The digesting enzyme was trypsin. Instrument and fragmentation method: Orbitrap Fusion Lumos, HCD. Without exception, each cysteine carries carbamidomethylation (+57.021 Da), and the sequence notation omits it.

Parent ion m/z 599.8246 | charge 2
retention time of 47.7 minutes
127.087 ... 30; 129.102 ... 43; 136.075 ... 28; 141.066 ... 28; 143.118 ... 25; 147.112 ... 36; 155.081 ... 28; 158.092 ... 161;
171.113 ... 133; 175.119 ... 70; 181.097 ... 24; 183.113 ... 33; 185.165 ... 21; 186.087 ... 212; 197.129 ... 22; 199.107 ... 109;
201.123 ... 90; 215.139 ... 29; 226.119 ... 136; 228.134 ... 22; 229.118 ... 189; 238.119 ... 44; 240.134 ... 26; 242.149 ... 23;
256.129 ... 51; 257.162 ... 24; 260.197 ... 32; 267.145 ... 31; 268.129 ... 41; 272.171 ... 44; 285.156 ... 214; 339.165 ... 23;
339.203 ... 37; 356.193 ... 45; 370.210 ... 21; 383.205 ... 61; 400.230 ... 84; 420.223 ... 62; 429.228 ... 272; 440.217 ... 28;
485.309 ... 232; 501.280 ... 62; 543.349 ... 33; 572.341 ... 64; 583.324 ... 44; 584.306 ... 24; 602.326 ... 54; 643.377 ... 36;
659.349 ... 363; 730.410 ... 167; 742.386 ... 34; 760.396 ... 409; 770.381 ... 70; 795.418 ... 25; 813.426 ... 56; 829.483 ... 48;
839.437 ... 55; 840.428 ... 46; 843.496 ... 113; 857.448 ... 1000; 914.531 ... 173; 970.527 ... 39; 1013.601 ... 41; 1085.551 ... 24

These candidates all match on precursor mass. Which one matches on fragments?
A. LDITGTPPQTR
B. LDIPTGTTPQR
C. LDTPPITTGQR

B, i.e. LDIPTGTTPQR.

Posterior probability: 99%
Assignments: {"158.092": "y1-NH3", "171.113": "internal PT-CO", "175.119": "y1", "181.097": "internal PT-H2O", "199.107": "internal PT", "201.123": "a2", "226.119": "internal PQ", "229.118": "b2", "238.119": "internal PTG-H2O", "256.129": "internal PTG", "383.205": "y3-NH3", "400.230": "y3", "420.223": "y8-H2O 2+", "429.228": "y8 2+", "501.280": "y4", "602.326": "y5", "659.349": "y6", "742.386": "y7-H2O", "760.396": "y7", "839.437": "y8-H2O", "840.428": "y8-NH3", "857.448": "y8", "970.527": "y9", "1085.551": "y10"}